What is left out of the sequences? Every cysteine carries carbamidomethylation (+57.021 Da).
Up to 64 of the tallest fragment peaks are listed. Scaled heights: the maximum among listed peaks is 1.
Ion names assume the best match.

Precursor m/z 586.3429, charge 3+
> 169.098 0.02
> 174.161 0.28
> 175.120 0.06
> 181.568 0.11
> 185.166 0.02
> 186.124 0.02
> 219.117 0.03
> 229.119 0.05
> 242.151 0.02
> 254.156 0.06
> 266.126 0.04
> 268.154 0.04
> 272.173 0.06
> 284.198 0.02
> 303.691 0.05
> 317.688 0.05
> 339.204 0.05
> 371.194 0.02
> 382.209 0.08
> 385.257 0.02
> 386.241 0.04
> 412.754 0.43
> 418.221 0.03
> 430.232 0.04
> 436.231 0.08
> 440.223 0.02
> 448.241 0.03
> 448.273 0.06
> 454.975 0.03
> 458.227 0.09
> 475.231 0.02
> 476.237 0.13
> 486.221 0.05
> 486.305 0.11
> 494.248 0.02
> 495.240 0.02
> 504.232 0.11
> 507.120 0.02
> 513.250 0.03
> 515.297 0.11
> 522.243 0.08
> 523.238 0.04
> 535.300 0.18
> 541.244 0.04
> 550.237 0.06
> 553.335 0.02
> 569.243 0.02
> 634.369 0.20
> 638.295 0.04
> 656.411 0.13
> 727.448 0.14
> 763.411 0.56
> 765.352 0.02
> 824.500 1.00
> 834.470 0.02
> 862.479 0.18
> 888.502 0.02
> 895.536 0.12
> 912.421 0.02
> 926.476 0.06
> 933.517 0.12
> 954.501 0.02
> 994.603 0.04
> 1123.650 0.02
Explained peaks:
m/z 824.500: y7
m/z 763.411: b6
m/z 412.754: y7^2
m/z 634.369: b5
m/z 535.300: b4
m/z 862.479: b7
m/z 727.448: y6
m/z 656.411: y5
m/z 933.517: b8
m/z 895.536: y8
m/z 486.305: y4
m/z 382.209: b6^2
m/z 436.231: b3
m/z 272.173: y2
m/z 448.273: y8^2
m/z 175.120: y1
m/z 317.688: b5^2
m/z 229.119: VE internal
m/z 339.204: PAK(ac) internal
m/z 994.603: y9
m/z 268.154: b4^2
m/z 266.126: b2
m/z 418.221: b3-H2O
m/z 1123.650: y10
m/z 169.098: AP internal
m/z 242.151: AK(ac) internal
m/z 385.257: y3
m/z 553.335: PAK(ac)TL internal
What it could be:
#1 HQK(ac)VVEVAPAK(ac)TLPR (confidence 90%)
Modified residues: acetylation on K3 and acetylation on K11 | Formula: C79H133N23O22 | Calculated monoisotopic mass: 1755.9996 Da | Precursor error: +4.2 ppm | Cleavages seen: 13 of 14 | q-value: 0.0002 | Measured neutral mass: 1756.007 Da

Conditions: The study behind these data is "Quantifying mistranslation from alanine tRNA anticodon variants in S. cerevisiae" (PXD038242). The analysed material came from Saccharomyces cerevisiae. The study measures how much alanine is wrongly incorporated into yeast proteins when cells express one of 57 alanine tRNAs with altered anticodons. Each strain carries a single-copy plasmid with one tRNA variant under doxycycline induction, and the proteome is analysed by LC-MS/MS to detect substitutions of the codon-specified amino acid by alanine. Sample conditions: material: cells; medium: medium lacking leucine and uracil. The proteins were cleaved with trypsin. Note that the data were acquired on Orbitrap Eclipse with HCD fragmentation.